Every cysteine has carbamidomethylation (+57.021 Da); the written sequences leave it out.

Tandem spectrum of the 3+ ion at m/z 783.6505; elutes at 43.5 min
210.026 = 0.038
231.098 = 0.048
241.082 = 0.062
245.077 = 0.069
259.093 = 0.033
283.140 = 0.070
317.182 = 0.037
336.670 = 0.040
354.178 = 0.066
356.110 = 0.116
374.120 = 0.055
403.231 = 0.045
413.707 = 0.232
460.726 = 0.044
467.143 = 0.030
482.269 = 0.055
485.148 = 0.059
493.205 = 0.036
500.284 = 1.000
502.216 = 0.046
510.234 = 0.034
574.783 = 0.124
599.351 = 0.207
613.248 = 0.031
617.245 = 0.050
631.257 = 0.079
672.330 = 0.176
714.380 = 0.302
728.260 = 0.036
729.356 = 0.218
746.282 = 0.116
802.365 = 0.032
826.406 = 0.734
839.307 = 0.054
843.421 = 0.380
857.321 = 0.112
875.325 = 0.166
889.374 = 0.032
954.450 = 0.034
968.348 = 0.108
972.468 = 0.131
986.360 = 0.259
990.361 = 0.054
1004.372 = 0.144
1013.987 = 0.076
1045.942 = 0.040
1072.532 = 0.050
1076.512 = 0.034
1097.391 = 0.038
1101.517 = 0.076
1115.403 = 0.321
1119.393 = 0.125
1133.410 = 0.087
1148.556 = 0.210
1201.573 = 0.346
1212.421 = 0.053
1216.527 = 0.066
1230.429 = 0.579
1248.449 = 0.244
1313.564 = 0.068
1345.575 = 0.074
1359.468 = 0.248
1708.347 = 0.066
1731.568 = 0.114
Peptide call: EEDEEDKEEDEEEDVPGQAK, probability 0.98
Mods: none | Elemental formula: C93H141N23O48 | Calculated mass: 2347.9299 Da | Precursor mass error: -0.1 ppm | Intensity explained: 70% | Bond coverage: 12 of 19 | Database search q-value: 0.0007 | Protein match: Calreticulin (CALR, P27797) | Peptide ends: one end was not made by the enzyme | Order not fixed by the main ion series: E4-K7, G17-K20
Assignments: 403.231 is y4; 500.284 is y5; 599.351 is y6; 714.380 is y7; 843.421 is y8; 972.468 is y9; 1101.517 is y10; 1216.527 is y11; 1345.575 is y12; 1045.942 is y18 2+; 259.093 is b2; 374.120 is b3; 875.325 is b7; 1004.372 is b8; 1133.410 is b9; 1248.449 is b10; 826.406 is y8-NH3; 413.707 is y8-NH3 2+; 954.450 is y9-H2O; 241.082 is b2-H2O; 356.110 is b3-H2O; 485.148 is b4-H2O; 857.321 is b7-H2O; 986.360 is b8-H2O; 1115.403 is b9-H2O; 1230.429 is b10-H2O; 1359.468 is b11-H2O; 231.098 is a2; 245.077 is int(ED); 283.140 is int(PGQ); 354.178 is int(PGQA); 502.216 is int(EEDK)

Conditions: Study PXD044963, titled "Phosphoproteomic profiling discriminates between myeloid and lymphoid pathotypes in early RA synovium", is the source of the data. This sample is of Homo sapiens origin. Conditions of this sample: material: synovial tissue biopsy; clinical group: rheumatoid arthritis, lymphoid pathotype; treatment: none (treatment-naive); extract: total proteome. The protein sample was treated with trypsin for digestion. The peptides were measured on Q Exactive.